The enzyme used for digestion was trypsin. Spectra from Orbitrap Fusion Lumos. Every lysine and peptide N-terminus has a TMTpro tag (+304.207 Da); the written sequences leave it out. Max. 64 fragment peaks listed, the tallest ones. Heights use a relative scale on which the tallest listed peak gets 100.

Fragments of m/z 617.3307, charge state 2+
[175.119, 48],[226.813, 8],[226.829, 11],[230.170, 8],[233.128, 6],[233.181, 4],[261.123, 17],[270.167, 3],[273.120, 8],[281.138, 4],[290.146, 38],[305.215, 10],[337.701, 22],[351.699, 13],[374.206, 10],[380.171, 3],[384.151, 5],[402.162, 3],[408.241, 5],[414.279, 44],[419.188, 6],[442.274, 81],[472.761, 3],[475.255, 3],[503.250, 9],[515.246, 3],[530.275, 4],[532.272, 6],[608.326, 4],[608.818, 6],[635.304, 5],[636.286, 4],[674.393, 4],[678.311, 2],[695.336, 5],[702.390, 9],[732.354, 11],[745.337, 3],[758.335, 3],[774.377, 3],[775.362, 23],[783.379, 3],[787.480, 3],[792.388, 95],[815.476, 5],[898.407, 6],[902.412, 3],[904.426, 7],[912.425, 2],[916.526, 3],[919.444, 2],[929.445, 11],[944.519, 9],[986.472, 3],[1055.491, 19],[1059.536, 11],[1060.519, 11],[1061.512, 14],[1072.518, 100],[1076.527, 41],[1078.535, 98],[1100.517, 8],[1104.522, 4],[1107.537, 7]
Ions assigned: 175.119 y1; 290.146 y2; 419.188 y3; 532.272 y4; 695.336 y5; 792.388 y6; 442.274 b1; 702.390 b3; 815.476 b4; 408.241 b4++; 944.519 b5; 472.761 b5++; 1059.536 b6; 530.275 b6++; 273.120 y2-NH3; 402.162 y3-NH3; 515.246 y4-NH3; 678.311 y5-NH3; 774.377 y6-H2O; 775.362 y6-NH3; 414.279 a1; 674.393 a3; 787.480 a4; 916.526 a5; 608.326 precursor-H2O++; 608.818 precursor-NH3++; 233.128 internal PY-CO; 261.123 internal PY; 374.206 internal PYL; 503.250 internal PYLE; 305.215 whole tag
Best match: HPYLEDR
Confidence: 99%
Modified residues: only the fixed ones; Precursor error: -0.5 ppm; Matched intensity: 52%; Bond coverage: 6 of 6; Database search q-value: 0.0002